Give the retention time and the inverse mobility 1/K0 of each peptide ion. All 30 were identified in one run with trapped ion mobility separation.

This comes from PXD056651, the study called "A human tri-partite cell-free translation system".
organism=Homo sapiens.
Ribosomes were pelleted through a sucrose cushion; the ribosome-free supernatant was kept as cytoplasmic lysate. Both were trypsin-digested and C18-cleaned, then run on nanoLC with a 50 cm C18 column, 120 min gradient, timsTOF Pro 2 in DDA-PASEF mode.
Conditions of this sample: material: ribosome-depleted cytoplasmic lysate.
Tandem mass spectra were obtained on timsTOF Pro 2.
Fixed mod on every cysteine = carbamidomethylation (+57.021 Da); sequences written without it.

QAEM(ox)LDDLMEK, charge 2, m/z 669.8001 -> 1/K0 0.952, RT 53.1 min
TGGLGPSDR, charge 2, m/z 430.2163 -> 1/K0 0.766, RT 14.3 min
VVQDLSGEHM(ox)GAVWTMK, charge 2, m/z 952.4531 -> 1/K0 1.150, RT 55.4 min
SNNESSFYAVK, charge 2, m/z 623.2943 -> 1/K0 0.911, RT 35.6 min
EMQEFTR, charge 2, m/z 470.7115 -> 1/K0 0.802, RT 24.8 min
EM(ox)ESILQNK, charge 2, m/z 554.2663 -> 1/K0 0.888, RT 27.2 min
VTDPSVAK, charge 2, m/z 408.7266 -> 1/K0 0.747, RT 14.3 min
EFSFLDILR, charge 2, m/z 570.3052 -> 1/K0 0.872, RT 104.8 min
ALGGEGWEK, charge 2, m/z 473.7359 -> 1/K0 0.803, RT 31.3 min
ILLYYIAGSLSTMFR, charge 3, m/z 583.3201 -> 1/K0 0.905, RT 105.4 min
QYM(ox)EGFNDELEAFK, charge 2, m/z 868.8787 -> 1/K0 1.077, RT 72.4 min
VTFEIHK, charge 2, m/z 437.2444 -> 1/K0 0.776, RT 31.9 min
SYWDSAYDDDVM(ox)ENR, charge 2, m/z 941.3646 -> 1/K0 1.098, RT 56.6 min
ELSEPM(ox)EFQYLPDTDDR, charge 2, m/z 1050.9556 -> 1/K0 1.139, RT 74.8 min
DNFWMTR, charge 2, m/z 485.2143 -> 1/K0 0.796, RT 58.9 min
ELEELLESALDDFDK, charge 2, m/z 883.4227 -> 1/K0 1.094, RT 105.0 min
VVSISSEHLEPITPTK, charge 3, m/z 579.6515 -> 1/K0 0.858, RT 57.5 min
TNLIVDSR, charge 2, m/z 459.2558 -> 1/K0 0.801, RT 34.5 min
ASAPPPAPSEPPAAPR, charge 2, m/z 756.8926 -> 1/K0 0.985, RT 37.8 min
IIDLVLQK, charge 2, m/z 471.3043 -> 1/K0 0.811, RT 67.5 min
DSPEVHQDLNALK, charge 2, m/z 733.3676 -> 1/K0 1.007, RT 40.4 min
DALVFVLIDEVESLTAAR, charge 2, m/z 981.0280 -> 1/K0 1.161, RT 107.0 min
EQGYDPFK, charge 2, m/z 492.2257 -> 1/K0 0.834, RT 42.3 min
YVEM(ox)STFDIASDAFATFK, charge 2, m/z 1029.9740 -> 1/K0 1.173, RT 100.5 min
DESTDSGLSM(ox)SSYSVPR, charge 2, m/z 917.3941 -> 1/K0 1.071, RT 47.7 min
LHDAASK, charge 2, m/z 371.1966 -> 1/K0 0.696, RT 1.9 min
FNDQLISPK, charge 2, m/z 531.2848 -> 1/K0 0.878, RT 48.5 min
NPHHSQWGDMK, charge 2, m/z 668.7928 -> 1/K0 0.927, RT 12.3 min
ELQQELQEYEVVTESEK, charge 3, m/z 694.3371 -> 1/K0 0.947, RT 74.2 min
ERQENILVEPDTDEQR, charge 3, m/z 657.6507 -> 1/K0 0.894, RT 40.9 min